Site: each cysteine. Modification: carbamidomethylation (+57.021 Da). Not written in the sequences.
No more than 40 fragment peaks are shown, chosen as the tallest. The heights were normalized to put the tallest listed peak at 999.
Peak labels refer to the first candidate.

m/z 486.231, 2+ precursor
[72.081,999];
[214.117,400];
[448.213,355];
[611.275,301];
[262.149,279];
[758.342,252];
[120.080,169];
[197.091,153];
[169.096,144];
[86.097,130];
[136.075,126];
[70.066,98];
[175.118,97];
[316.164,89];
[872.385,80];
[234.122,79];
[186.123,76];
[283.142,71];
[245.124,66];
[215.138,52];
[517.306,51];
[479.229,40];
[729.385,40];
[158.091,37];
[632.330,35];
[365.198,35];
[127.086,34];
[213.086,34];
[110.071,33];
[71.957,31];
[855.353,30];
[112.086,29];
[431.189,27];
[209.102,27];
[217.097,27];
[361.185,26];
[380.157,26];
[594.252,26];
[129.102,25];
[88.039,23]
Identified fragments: y1 (175.118), y2 (262.149), y4 (448.213), y5 (611.275), y6 (758.342), y7 (872.385), b2 (214.117), b3 (361.185), y1-NH3 (158.091), y2-NH3 (245.124), y4-NH3 (431.189), y5-NH3 (594.252), y7-NH3 (855.353), b2-NH3 (197.091), a2 (186.123), immonium V (72.081), immonium R-NH3 (112.086), immonium F (120.080), immonium Y (136.075)
Peptide: VNFYGESR (prob. 0.99)
Modified residues: none
Monoisotopic mass: 970.4508 Da
Bond coverage: 6 of 7
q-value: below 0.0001
Protein's organism: Nitrospira moscoviensis

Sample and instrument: The sample was taken from Nitrospira moscoviensis. Sample conditions: run type: fraction series; strain: M-1; genome: NZ_CP011801.1; material: cells; medium: NOB mineral salts medium with nitrite; setting: membrane bioreactor, steady state; extract: soluble protein fraction, high pH reversed-phase fractionated; fraction: high pH fraction 8. Proteolysis: trypsin. Instrument used: Q Exactive.